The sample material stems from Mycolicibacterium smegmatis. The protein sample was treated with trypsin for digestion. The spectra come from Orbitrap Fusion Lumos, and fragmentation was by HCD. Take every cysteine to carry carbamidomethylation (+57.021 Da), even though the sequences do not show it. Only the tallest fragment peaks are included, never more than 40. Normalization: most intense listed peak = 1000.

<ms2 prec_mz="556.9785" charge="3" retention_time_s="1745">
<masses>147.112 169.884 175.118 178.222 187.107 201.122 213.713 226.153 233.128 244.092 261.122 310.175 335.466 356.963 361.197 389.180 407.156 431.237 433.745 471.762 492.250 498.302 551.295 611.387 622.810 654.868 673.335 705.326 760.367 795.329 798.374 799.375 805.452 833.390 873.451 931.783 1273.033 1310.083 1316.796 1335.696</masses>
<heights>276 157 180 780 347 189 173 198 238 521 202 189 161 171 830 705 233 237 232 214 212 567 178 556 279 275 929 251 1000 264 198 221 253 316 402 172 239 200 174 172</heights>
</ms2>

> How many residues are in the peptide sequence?
Its length is 13 residues.

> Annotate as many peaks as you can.
175.12 → y(1)
361.20 → y(2)
705.33 → y(5)
833.39 → y(6)
498.30 → b(4)
611.39 → b(5)
654.87 → b(11)^2+
551.30 → prec-NH3^3+

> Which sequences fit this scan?
RILDIPKQQTDWR
Estimated confidence: very high, 99%
Other possibilities: none in contention

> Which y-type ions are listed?
y1, y2, y5 and y6.

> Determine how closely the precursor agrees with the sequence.
The calculated value is m/z 556.9775, and the resulting error is +1.8 ppm.

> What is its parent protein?
Alpha/beta hydrolase (MSMEG_4450, A0R0N6), residues 82 to 94.